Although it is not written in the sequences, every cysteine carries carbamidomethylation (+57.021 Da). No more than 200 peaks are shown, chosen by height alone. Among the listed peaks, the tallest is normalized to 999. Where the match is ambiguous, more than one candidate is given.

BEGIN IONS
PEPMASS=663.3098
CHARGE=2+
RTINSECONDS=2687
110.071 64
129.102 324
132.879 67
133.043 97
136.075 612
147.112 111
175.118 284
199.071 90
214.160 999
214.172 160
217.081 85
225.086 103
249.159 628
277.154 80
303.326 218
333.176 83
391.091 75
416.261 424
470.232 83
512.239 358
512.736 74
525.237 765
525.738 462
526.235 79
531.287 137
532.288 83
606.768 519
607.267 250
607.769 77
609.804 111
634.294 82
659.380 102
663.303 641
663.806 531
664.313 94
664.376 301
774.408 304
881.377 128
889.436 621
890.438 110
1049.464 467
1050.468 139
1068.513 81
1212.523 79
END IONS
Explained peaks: y1 (175.118) | y4 (416.261) | y5 (531.287) | y6 (659.380) | y7 (774.408) | y8 (889.436) | y9 (1049.464) | y9++ (525.237) | y10 (1212.523) | y10++ (606.768) | b2 (277.154) | a2 (249.159) | int. CDD (391.091) | imm. C(cam) (133.043) | imm. Y (136.075) | y9++ 13C (525.738) | y9++ 13C2 (526.235) | y5 13C (532.288) | y10++ 13C (607.267) | y10++ 13C2 (607.769) | y8 13C (890.438) | y9 13C (1050.468)
Possible peptides:
1. LYCDDKDGAIR (prob. 0.99)
Precursor error: -2.3 ppm
Explained intensity: 57%
Bond coverage: 8 of 10
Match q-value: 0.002
Residues the ladder does not order: G8-I10

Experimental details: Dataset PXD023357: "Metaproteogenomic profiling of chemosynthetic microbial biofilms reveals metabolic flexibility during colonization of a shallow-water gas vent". The sample: organism: microbial mat metagenome (Epsilon- and Gammaproteobacteria); material: filamentous microbial biofilm; setting: shallow-water marine gas vent, about 3 m depth; extract: total protein, Laemmli buffer and urea, in-gel trypsin digest; method: label-free nanoLC-MS/MS, C18, Q Exactive HF, data-dependent acquisition. The protease here was trypsin.